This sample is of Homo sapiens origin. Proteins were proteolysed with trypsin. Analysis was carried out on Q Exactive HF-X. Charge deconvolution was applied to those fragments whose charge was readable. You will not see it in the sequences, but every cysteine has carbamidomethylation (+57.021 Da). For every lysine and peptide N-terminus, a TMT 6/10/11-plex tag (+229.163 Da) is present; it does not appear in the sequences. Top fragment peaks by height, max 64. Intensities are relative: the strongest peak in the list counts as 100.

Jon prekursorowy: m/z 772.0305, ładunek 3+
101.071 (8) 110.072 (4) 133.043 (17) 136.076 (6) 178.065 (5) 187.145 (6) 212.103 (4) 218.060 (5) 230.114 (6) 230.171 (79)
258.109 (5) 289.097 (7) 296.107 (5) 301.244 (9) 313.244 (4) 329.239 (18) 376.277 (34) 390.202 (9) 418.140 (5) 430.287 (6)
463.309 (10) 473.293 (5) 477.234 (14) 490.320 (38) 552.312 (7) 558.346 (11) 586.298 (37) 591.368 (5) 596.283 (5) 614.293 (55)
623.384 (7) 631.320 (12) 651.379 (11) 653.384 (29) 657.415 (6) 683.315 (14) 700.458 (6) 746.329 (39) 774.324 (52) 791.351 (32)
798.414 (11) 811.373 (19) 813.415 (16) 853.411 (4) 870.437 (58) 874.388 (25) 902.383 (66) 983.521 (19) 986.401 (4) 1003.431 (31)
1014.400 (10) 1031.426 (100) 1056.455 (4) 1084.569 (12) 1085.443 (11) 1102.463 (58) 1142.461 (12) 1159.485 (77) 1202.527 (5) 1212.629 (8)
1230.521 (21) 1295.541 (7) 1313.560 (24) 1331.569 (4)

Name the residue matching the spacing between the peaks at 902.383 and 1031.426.
The gap comes to 129.043. The residue that fits is glutamate (E), residue mass 129.043.

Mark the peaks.
376.277 -> y1 +K, 490.320 -> y2 +N, 653.384 -> y3 +Y, 813.415 -> y4 +C, 870.437 -> y5 +G, 983.521 -> y6 +L, 1084.569 -> y7 +T, 1212.629 -> y9 +GA, 390.202 -> b1 +C, 477.234 -> b2 +S, 614.293 -> b3 +H, 774.324 -> b4 +C, 902.383 -> b5 +Q, 1031.426 -> b6 +E, 1102.463 -> b7 +A, 1159.485 -> b8 +G, 1230.521 -> b9 +A, 1331.569 -> b10 +T, 473.293 -> y2-NH3, 853.411 -> y5-NH3, 596.283 -> b3-H2O, 1014.400 -> b6-NH3, 1085.443 -> b7-NH3, 1142.461 -> b8-NH3, 1313.560 -> b10-H2O, 586.298 -> a3, 746.329 -> a4, 874.388 -> a5, 1003.431 -> a6, 1202.527 -> a9, 212.103 -> internal-GAT-H2O, 218.060 -> internal-GC, 230.114 -> internal-GAT, 258.109 -> internal-QE, 289.097 -> internal-CQ, 418.140 -> internal-CQE, 101.071 -> imm Q, 110.072 -> imm H, 133.043 -> imm C(cam), 136.076 -> imm Y, 230.171 -> cleaved tag

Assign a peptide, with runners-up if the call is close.
1. CSHCQEAGATLGCYNK (0.99)